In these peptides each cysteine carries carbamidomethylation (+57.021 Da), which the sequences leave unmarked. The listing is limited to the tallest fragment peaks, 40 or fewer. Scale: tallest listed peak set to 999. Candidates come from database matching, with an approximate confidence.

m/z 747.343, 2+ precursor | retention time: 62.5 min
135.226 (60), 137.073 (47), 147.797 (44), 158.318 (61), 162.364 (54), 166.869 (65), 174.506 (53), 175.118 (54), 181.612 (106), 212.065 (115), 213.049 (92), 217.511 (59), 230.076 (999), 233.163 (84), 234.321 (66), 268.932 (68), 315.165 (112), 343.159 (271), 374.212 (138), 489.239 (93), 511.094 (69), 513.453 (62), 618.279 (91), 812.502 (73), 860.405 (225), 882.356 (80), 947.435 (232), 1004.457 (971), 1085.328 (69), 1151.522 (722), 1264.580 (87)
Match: DNIFGSIEEDAQR [99%]
Formula: C62H96N18O25
Calculated monoisotopic mass: 1492.6794 Da
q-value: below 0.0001
Observed mass: 1492.671 Da
Residues the ladder does not order: D1-N2, I7-E8, A11-Q12
Fragment ions: {"b2": 230.08, "y9": 1004.46, "y10": 1151.52, "b3": 343.16, "y8": 947.44, "y7": 860.41, "y3": 374.21, "b2-18": 212.07, "a3": 315.17, "y4": 489.24, "b2-17": 213.05, "y5": 618.28, "y1": 175.12}

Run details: Protease: trypsin. The peptide ions were fragmented by HCD; the mass spectrometer was Orbitrap Fusion Lumos.